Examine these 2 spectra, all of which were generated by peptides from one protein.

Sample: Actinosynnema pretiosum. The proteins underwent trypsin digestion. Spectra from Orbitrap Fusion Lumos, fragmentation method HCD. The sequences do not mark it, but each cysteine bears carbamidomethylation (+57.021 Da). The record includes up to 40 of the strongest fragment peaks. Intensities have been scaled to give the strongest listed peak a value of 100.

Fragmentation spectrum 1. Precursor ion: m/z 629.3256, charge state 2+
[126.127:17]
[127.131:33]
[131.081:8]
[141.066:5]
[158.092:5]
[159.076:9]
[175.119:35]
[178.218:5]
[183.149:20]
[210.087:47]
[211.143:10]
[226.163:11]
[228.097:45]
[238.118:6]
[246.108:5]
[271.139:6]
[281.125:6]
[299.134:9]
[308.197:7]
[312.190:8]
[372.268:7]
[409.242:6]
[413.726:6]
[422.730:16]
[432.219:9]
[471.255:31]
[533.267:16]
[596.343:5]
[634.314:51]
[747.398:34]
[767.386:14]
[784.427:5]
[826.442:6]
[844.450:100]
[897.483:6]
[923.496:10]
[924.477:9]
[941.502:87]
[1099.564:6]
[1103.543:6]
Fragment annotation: {"y_1": 175.119, "y_4": 432.219, "y_5": 533.267, "y_6": 634.314, "y_7": 747.398, "y_8": 844.450, "y_8^2+": 422.730, "y_9": 941.502, "y_9^2+": 471.255, "y_11": 1099.564, "b_2": 159.076, "b_3": 246.108, "y_1-NH3": 158.092, "y_8-H2O^2+": 413.726, "y_9-H2O": 923.496, "y_9-NH3": 924.477, "b_2-H2O": 141.066, "b_3-H2O": 228.097, "b_4-H2O": 299.134, "a_2": 131.081, "int(PL-CO)": 183.149, "int(PL)": 211.143, "int(PPL)": 308.197, "int(PLT)": 312.190, "int(PPLT)": 409.242}
Call: ASSAPPLTTAADR - 0.99

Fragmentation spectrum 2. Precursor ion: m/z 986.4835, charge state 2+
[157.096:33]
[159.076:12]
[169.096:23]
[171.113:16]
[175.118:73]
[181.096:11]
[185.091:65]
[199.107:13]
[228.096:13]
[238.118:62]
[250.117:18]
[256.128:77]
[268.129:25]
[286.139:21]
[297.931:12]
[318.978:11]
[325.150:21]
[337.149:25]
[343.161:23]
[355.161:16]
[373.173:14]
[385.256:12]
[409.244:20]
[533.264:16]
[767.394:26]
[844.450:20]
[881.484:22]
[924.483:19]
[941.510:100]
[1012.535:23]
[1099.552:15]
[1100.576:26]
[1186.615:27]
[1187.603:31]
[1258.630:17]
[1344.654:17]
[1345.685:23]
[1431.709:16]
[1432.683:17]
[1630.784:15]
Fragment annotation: {"y_1": 175.118, "y_5": 533.264, "y_8": 844.450, "y_9": 941.510, "y_10": 1012.535, "y_12": 1186.615, "y_14": 1344.654, "y_15": 1431.709, "b_2": 185.091, "b_3": 256.128, "b_4": 343.161, "y_9-NH3": 924.483, "b_3-H2O": 238.118, "b_4-H2O": 325.150, "a_2": 157.096, "int(AS)": 159.076, "int(PA)": 169.096, "int(PT-CO)": 171.113, "int(PT-H2O)": 181.096, "int(PT)": 199.107, "int(SPT-H2O)": 268.129, "int(SPT)": 286.139, "int(SPTS)": 373.173, "int(PPLT)": 409.244}
Call: SPASPTSSASSAPPLTTAADR - 0.99

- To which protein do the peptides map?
  SRPBCC domain-containing protein (KCV87_25035, A0AA45L3E4).

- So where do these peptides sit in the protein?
  SPASPTSSASSAPPLTTAADR (9-29), ASSAPPLTTAADR (17-29).

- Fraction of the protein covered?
  Together they cover 21 out of 186 residues (11%).